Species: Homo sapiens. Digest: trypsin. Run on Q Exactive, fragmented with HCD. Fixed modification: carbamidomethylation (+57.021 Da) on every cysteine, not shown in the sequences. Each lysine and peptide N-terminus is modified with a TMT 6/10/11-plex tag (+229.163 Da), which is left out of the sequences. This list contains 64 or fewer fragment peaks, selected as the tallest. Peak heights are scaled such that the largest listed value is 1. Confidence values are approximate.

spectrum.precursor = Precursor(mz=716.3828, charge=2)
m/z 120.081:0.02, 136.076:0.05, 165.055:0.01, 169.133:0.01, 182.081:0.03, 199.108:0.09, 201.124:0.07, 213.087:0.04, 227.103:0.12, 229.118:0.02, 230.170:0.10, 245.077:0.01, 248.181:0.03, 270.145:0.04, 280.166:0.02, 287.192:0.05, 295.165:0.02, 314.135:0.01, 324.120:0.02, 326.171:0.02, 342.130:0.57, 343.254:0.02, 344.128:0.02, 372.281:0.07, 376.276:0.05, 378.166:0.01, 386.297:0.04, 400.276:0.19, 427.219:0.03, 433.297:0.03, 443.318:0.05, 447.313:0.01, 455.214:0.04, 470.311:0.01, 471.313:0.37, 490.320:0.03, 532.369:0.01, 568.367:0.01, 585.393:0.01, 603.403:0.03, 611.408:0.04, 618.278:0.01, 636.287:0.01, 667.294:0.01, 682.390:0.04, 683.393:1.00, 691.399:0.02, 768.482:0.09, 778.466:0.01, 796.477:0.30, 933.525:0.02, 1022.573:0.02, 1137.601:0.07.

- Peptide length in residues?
  The peptide is 11 residues long.

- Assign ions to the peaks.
  182.081	y1 +Y
295.165	y2 +L
636.287	y5 +PED
287.192	b1 +G
400.276	b2 +L
471.313	b3 +A
568.367	b4 +P
683.393	b5 +D
796.477	b6 +L
1022.573	b8 +PE
1137.601	b9 +D
618.278	y5-H2O
778.466	b6-H2O
372.281	a2
443.318	a3
768.482	a6
199.108	int PE-CO
201.124	int DL-CO
213.087	int PD
227.103	int PE
229.118	int DL
245.077	int ED
324.120	int PED-H2O
326.171	int PDL
342.130	int PED
455.214	int DLPE
667.294	int PDLPED
136.076	imm Y
230.170	cleaved tag

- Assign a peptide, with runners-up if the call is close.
    GLAPDLPEDLY (confidence 99%)